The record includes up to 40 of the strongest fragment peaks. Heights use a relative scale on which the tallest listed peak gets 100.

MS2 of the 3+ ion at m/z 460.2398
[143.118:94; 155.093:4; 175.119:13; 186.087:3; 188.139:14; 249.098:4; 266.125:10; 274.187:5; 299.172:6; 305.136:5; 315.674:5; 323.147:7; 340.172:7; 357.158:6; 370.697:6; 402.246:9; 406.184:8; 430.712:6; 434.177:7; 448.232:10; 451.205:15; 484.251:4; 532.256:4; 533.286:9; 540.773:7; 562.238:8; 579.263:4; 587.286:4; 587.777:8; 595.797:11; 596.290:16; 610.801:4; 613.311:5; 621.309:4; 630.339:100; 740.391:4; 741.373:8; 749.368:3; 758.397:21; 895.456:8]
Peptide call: (cam)-LQGQHQPMQVR [0.75]
Observed mass: 1377.698 Da
Fragment assignments: 143.118 a1, 175.119 y1, 186.087 internal-QG, 266.125 internal-QH, 274.187 y2, 299.172 b2, 315.674 y5^2, 323.147 internal-GQH, 357.158 internal-QPM, 402.246 y3, 448.232 y7^2, 451.205 internal-QGQH, 484.251 b4, 532.256 y9-17^2, 533.286 y4, 540.773 y9^2, 596.290 y10-17^2, 613.311 y5-17, 621.309 b5, 630.339 y5, 741.373 y6-17, 749.368 b6, 758.397 y6, 895.456 y7

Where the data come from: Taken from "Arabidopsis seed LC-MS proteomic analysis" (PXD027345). Biological source: Arabidopsis thaliana. Experimental condition: strain: Columbia-0; material: germinating seeds; genotype: wild type; extract: total protein, chloroform/methanol precipitation, tryptic digest. Peptides were generated by digestion with trypsin. Mass spectrometer Q Exactive HF, fragmentation HCD.